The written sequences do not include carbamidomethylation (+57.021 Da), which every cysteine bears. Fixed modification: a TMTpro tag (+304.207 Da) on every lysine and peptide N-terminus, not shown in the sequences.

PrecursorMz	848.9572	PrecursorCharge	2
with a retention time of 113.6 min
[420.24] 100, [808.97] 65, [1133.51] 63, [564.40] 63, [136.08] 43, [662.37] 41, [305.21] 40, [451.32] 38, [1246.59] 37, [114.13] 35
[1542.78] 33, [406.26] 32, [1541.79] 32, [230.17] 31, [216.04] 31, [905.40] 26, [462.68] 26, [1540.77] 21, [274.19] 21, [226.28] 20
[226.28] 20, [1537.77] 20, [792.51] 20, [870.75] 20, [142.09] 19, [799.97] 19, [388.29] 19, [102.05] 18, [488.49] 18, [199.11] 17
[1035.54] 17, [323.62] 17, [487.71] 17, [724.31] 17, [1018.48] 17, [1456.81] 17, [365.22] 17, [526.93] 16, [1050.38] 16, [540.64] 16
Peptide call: DLEY(+79.97)LDLK (secure, 99%)
PTMs: phosphorylation on Y4 | Chemical formula: C62[13C]14H124N11[15N]4O25P | Share of listed intensity explained: 50% | Cleavages seen: 6 of 7 | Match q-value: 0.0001 | Protein: Pleckstrin homology domain-containing family A member 7 (PLEKHA7, Q6IQ23) | Residues: 662-669 | Precursor neutral mass: 1695.900 Da | Order taken from the database: L2-E3
Peak annotations:
- b1, 420.24
- b6, 1133.51
- y2, 564.40
- Imm-Y, 136.08
- b3, 662.37
- cleaved tag, 305.21
- y1, 451.32
- b7, 1246.59
- Imm-Y(ph), 216.04
- b4, 905.40
- y4, 792.51
- precursor-H3PO4++, 799.97
- Imm-E, 102.05
- y5, 1035.54
- b5, 1018.48

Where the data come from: The material is from Homo sapiens. Urea lysis, reduction/alkylation, trypsin digestion, C18 desalting, TMTpro labelling and pooling, anti-phosphotyrosine (4G10, PT-66) immunoprecipitation plus Fe-NTA enrichment; 140-min C18 nanoLC gradient, DDA on Orbitrap Exploris 480. Conditions of this sample: material: cultured cancer cells; medium: RPMI-1640 with 10% FBS; extract: phosphotyrosine peptide immunoprecipitation then Fe-NTA enrichment. Proteolysis was carried out with trypsin. Fragmentation: HCD; instrument: Orbitrap Exploris 480.